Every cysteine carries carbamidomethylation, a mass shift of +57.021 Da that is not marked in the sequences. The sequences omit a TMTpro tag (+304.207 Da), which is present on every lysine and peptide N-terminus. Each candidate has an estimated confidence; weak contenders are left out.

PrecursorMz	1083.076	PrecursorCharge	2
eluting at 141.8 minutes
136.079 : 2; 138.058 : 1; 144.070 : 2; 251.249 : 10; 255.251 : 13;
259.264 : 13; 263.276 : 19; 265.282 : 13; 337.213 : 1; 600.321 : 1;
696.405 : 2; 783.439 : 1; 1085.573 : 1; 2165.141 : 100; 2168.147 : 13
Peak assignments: b3 = 696.405; b4 = 783.439; p = 2165.141
Top hit: MLFSPEEVDFSQK
Confidence: 60%
Precursor neutral mass: 2164.137 Da

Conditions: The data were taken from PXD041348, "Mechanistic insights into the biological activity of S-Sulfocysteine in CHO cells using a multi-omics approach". Sample species: Cricetulus griseus. Conditions of this sample: run type: fraction series; strain: CHO-K1 GS; material: cells; extract: tryptic peptides, high pH reversed-phase fraction; fraction: fraction 3. The proteins had been digested by trypsin. MS/MS acquired on timsTOF Pro.